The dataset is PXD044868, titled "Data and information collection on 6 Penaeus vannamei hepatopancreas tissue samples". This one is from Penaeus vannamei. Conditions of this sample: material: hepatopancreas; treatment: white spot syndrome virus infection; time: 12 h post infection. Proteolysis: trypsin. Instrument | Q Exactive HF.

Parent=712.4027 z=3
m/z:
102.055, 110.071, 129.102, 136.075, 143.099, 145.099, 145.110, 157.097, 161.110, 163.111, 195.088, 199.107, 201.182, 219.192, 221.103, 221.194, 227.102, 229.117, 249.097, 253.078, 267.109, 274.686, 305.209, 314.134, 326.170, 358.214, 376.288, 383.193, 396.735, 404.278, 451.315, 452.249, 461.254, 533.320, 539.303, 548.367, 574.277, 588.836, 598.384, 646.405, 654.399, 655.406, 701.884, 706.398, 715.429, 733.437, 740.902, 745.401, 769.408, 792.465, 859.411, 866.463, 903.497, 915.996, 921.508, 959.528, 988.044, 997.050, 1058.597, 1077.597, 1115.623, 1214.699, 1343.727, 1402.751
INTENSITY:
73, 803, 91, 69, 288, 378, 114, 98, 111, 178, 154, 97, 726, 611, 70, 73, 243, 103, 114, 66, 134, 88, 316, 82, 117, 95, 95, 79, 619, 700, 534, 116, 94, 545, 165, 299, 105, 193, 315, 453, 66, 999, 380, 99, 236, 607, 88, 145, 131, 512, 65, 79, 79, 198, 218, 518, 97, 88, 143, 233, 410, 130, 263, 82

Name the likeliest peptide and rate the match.
(itraq8)-VEISPEVGVEHGFK(itraq8), probability 0.99

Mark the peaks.
102.055 → E immonium
110.071 → H immonium
129.102 → int. VG-CO
157.097 → int. VG
195.088 → int. HG
199.107 → int. PE-CO
227.102 → int. PE
229.117 → int. EV
249.097 → int. EH-H2O
267.109 → int. EH
305.209 → tag ion
314.134 → int. SPE
326.170 → int. PEV
376.288 → a1
383.193 → int. PEVG
396.735 → y4++
404.278 → b1
451.315 → y1
452.249 → y5-H2O++
461.254 → y5++
533.320 → b2
539.303 → y7++
588.836 → y8++
598.384 → y2
646.405 → b3
655.406 → y3
701.884 → y10++
706.398 → p-H2O+++
715.429 → b4-H2O
733.437 → b4
740.902 → b11++
745.401 → y11++
769.408 → b12++
792.465 → y4
866.463 → y13++
903.497 → y5-H2O
921.508 → y5
959.528 → b6
1058.597 → b7
1077.597 → y7
1115.623 → b8
1214.699 → b9
1343.727 → b10
1402.751 → y10

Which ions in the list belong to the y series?
y1, y2, y3, y4, y5, y7, y8, y10, y11 and y13.

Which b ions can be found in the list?
b1, b2, b3, b4, b6, b7, b8, b9, b10, b11 and b12.

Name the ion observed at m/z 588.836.
What appears at m/z 588.836 is y8++, namely the last 8 residues (VGVEHGFK), charge 2+.